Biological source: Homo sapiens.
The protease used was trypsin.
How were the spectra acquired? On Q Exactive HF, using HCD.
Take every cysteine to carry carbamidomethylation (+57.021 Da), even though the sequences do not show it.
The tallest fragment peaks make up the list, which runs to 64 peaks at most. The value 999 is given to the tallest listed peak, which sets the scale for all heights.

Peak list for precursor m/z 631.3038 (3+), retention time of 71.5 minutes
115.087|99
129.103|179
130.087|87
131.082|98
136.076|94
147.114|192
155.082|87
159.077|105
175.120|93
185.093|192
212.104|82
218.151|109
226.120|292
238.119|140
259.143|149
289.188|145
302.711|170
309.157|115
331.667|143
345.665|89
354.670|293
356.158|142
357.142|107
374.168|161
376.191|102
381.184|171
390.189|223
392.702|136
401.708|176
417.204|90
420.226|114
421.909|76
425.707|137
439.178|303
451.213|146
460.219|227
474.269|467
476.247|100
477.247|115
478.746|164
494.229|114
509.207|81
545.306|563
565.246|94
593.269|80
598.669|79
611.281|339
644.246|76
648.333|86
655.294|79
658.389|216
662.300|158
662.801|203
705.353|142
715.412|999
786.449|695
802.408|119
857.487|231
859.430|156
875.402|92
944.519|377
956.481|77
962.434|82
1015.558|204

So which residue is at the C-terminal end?
Lysine, K.

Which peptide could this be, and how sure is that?
QSSAPAS(ph)PAASAAGLAGQAAK (near certain)

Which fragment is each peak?
y1	147.114
y2	218.151
y3	289.188
y5	474.269
y6	545.306
y7	658.389
y8	715.412
y9	786.449
y10	857.487
y11	944.519
y12	1015.558
b4	374.168
y1-H2O	129.103
y1-NH3	130.087
b4-H2O	356.158
b4-NH3	357.142
b7-H3PO4	611.281
int SA-CO	131.082
int SA	159.077

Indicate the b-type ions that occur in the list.
b4.

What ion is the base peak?
That peak, m/z 715.412, is y8: the last 8 residues (GLAGQAAK), charge 1+.

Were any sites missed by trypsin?
No.

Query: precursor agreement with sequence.
Error in ppm: +3.1 (calculated m/z 631.3018).